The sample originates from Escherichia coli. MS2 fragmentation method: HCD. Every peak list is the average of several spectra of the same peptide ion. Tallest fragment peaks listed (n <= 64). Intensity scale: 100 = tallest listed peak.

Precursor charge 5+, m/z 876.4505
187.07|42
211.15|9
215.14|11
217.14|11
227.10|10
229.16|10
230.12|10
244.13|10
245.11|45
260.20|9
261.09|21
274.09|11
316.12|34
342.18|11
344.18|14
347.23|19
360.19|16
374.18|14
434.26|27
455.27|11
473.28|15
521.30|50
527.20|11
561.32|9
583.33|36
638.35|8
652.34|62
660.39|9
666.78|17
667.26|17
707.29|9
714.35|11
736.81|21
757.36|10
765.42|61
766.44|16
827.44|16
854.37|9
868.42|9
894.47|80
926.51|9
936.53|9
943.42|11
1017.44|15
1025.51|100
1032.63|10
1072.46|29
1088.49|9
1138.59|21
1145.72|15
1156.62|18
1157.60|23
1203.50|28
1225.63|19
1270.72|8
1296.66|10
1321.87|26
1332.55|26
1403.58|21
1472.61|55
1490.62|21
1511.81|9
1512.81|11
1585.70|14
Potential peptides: {"IN(deam)ELTAQDMAGVN(deam)AAILEQLNSDVQLINQLGYYIVSGGGKR": 0.20, "IN(deam)ELTAQDMAGVNAAILEQLN(deam)SDVQLINQLGYYIVSGGGKR": 0.15, "IN(deam)ELTAQDMAGVNAAILEQLNSDVQLIN(deam)QLGYYIVSGGGKR": 0.15}
Peak identities (best match):
187.07|42 [?]
211.15|9 [?]
215.14|11 [?]
217.14|11 [?]
227.10|10 [?]
229.16|10 [?]
230.12|10 [?]
244.13|10 [?]
245.11|45 [?]
260.20|9 [?]
261.09|21 [?]
274.09|11 [?]
316.12|34 [?]
342.18|11 [?]
344.18|14 [?]
347.23|19 [?]
360.19|16 [?]
374.18|14 [?]
434.26|27 [?]
455.27|11 [?]
473.28|15 [?]
521.30|50 [?]
527.20|11 [?]
561.32|9 [y_6]
583.33|36 [?]
638.35|8 [?]
652.34|62 [?]
660.39|9 [y_7]
666.78|17 [?]
667.26|17 [?]
707.29|9 [?]
714.35|11 [?]
736.81|21 [?]
757.36|10 [?]
765.42|61 [?]
766.44|16 [?]
827.44|16 [?]
854.37|9 [?]
868.42|9 [b_8-H2O]
894.47|80 [?]
926.51|9 [?]
936.53|9 [y_9]
943.42|11 [?]
1017.44|15 [b_9]
1025.51|100 [?]
1032.63|10 [?]
1072.46|29 [?]
1088.49|9 [b_10]
1138.59|21 [y_11-H2O]
1145.72|15 [?]
1156.62|18 [y_11]
1157.60|23 [?]
1203.50|28 [?]
1225.63|19 [?]
1270.72|8 [?]
1296.66|10 [?]
1321.87|26 [?]
1332.55|26 [?]
1403.58|21 [?]
1472.61|55 [?]
1490.62|21 [?]
1511.81|9 [y_14]
1512.81|11 [y_14+i]
1585.70|14 [?]